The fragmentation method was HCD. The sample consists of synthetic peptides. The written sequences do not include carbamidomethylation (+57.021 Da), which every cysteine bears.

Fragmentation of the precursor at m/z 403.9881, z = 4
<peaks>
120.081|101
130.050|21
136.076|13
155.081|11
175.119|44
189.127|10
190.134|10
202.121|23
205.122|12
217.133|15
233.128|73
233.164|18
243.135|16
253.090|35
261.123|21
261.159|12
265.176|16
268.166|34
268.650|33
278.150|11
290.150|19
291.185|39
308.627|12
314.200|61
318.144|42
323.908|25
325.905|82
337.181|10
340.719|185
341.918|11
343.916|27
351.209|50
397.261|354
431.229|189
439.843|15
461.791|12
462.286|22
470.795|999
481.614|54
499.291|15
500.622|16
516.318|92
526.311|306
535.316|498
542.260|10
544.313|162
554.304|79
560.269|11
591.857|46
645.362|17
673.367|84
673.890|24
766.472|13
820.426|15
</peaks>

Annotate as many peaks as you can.
175.12 y1 +R, 291.19 y4^2+ +LRH, 340.72 y5^2+ +V, 397.26 y6^2+ +L, 265.18 y6^3+, 470.80 y7^2+ +F, 314.20 y7^3+, 535.32 y8^2+ +E, 591.86 y9^2+ +L, 481.61 y11^3+ +PY, 500.62 y12^3+ +G, 268.17 b3 +LGP, 431.23 b4 +Y, 544.31 b5 +L, 820.43 b7 +EF, 462.29 y7-NH3^2+, 516.32 a5, 155.08 int(GP), 233.13 int(PY-CO), 233.16 int(FL-CO), 243.14 int(LE), 261.12 int(PY), 261.16 int(FL), 318.14 int(GPY), 120.08 F immonium, 136.08 Y immonium

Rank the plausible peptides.
LGPYLEFLVLRHR - 99%

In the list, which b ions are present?
b3, b4, b5 and b7.

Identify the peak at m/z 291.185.
It is y4^2+ at m/z 291.185: the last 4 residues (LRHR), charge 2+.

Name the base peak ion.
The peak at m/z 470.795 is y7^2+: the last 7 residues (FLVLRHR), charge 2+.